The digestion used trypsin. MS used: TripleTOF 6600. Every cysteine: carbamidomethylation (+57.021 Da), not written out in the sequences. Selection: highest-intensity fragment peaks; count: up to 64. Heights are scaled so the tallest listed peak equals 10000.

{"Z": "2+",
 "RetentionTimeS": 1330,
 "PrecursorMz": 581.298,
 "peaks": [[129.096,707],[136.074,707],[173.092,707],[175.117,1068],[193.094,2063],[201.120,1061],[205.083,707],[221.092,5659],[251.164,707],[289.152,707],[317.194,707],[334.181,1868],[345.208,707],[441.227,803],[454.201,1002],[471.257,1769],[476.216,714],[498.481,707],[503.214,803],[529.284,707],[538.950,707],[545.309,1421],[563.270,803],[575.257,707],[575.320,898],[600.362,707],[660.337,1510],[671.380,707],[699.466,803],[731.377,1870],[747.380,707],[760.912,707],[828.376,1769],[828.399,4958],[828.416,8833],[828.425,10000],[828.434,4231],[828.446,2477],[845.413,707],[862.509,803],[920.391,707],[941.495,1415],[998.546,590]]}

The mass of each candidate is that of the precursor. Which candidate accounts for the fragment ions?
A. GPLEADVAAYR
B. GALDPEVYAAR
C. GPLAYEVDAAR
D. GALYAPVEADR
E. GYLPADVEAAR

Option E.

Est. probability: 99%
Interpreted peaks:
- 175.12: y1
- 317.19: y3
- 545.31: y5
- 660.34: y6
- 731.38: y7
- 828.43: y8
- 941.50: y9
- 471.26: y9(2+)
- 221.09: b2
- 334.18: b3
- 845.41: b8
- 193.09: a2
- 136.07: immonium Y